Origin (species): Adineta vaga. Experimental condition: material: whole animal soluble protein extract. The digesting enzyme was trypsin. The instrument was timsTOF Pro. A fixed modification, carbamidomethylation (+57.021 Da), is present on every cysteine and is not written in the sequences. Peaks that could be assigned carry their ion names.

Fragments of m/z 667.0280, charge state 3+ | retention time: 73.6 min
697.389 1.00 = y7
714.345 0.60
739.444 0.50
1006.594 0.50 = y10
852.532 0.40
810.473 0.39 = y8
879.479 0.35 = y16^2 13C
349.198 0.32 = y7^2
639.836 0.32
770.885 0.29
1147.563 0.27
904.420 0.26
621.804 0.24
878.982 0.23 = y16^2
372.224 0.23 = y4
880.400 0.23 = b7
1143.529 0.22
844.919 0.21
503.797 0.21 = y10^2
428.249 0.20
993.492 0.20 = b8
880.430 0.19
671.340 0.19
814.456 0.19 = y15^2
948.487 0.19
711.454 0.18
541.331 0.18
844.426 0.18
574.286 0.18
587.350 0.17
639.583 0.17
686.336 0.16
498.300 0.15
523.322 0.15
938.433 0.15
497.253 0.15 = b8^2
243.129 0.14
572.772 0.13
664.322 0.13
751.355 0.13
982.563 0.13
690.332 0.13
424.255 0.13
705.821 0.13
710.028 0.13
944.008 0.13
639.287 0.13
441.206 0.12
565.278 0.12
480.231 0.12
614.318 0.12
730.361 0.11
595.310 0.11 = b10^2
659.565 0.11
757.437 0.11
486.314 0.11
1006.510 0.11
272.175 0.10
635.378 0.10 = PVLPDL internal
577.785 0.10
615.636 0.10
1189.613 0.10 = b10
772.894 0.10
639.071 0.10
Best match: LEEEIEHIPVLPDLPAGK (90%)
Monoisotopic mass: 1998.0674 Da | Error: -2.6 ppm | Matched intensity: 33% | Bonds covered: 7 of 17 | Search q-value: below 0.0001